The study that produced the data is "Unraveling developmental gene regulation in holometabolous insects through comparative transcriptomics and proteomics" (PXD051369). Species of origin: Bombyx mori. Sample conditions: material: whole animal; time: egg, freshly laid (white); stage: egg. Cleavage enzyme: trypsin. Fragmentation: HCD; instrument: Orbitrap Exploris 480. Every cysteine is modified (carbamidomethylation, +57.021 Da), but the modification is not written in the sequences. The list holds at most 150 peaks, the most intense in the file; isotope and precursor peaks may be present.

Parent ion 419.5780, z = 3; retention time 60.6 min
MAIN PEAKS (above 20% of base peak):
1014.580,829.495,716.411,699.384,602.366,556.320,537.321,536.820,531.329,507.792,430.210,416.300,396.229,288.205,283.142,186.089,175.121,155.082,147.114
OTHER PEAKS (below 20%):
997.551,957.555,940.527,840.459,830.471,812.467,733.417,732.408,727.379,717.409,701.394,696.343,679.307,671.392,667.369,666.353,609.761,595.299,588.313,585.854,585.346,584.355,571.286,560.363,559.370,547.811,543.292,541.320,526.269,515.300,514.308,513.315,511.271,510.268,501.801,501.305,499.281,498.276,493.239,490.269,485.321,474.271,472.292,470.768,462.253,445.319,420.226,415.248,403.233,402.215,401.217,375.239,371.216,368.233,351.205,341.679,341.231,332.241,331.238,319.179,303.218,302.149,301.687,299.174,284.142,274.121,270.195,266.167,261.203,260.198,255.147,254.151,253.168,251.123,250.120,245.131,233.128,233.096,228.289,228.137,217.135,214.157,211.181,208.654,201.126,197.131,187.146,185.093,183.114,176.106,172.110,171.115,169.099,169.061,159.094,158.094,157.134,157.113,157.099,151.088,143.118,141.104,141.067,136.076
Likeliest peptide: SPALRPYPSLR
Certainty: 90%
Modified residues: none | Calculated monoisotopic mass: 1255.7037 Da | Share of listed intensity explained: 15% | Bond coverage: 8 of 10 | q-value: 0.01 | Stretches of unproven order: L4-R5, P6-Y7
Labelled peaks:
136.076	Imm-Y
157.099	a2
158.094	y1-NH3
175.121	y1
185.093	b2
228.137	a3
270.195	y2-H2O
288.205	y2
351.205	b4-H2O
375.239	y3
472.292	y4
501.305	y8^2+
536.820	y9^2+
537.321	y9^2+ isotope
585.346	y10^2+
732.408	y6
Looks chimeric with: FPGQLNADLRK (3+, m/z 420.24): y1 147.114, b2 245.131, y2 303.218, y3 416.300, b4 430.210, y4 531.329, y5 602.366, y6 716.411, y7 829.495, y8 957.555, y9 1014.580